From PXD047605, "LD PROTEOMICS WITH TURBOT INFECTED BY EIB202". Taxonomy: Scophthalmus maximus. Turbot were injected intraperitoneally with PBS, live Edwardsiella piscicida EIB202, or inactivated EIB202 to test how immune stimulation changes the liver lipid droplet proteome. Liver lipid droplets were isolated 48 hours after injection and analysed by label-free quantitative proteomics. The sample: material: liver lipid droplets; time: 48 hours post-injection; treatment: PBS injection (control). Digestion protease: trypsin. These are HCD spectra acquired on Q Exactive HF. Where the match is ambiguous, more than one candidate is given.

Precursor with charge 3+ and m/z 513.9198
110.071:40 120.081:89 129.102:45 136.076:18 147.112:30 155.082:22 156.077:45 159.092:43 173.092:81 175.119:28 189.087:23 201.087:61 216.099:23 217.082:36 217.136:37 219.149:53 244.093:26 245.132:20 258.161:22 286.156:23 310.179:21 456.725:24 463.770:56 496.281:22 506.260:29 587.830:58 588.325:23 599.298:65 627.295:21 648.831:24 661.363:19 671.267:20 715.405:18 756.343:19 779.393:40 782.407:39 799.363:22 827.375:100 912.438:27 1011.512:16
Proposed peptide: NEVWVLKEEEQH, very strong, 99%
Molecular formula: C68H102N18O23; Calculated monoisotopic mass: 1538.7365 Da; Backbone bonds with an ion: 7 of 11; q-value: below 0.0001; Protein match: Heme binding protein 2 (hebp2, A0A8D3BK09); Location: 183-194; Observed mass: 1538.738 Da; Order not shown by the fragments: N1-E2, E8-Q11
Ion assignments:
156.077 y1
671.267 y5
799.363 y6
912.438 y7
456.725 y7++
1011.512 y8
506.260 y8++
599.298 y9++
648.831 y10++
244.093 b2
216.099 a2
110.071 imm(H)
159.092 imm(W)